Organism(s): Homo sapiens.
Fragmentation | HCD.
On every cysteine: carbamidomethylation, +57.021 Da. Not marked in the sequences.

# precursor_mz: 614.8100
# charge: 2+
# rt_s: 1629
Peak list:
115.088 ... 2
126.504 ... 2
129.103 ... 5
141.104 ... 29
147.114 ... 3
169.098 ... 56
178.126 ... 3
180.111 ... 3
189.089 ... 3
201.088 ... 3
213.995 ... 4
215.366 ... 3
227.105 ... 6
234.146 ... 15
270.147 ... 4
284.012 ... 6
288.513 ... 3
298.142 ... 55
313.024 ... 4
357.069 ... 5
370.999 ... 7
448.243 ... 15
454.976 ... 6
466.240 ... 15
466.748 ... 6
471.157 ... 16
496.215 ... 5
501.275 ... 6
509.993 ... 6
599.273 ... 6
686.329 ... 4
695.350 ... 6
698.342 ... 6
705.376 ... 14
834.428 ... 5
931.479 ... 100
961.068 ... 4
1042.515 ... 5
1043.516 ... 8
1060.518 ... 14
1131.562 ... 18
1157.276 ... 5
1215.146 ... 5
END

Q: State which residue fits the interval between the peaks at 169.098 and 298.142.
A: The step is 129.044; glutamate (E) has residue mass 129.043 and matches it.

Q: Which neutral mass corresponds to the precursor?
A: 1227.605 Da, calculated as (m/z − 1.00728) × 2.

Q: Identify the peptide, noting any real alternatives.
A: PAEPESAVDVSK
Conf.: 99%

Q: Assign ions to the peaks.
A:
y1 +K: 147.114
y2 +S: 234.146
y4 +DV: 448.243
y7 +SAV: 705.376
y8 +E: 834.428
y9 +P: 931.479
y9^2: 466.240
y10 +E: 1060.518
y11 +A: 1131.562
b2 +PA: 169.098
b3 +E: 298.142
y1-18: 129.103
y10-18: 1042.515
a2: 141.104
a3: 270.147
internal AE: 201.088
internal EP: 227.105
internal PESAVD: 599.273

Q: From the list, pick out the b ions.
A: b2 and b3.

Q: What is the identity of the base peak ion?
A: Peak at m/z 931.479, assigned y9: the last 9 residues (PESAVDVSK), charge 1+.

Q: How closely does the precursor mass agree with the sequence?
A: Using the theoretical m/z of 614.8064, one obtains an error of +5.8 ppm.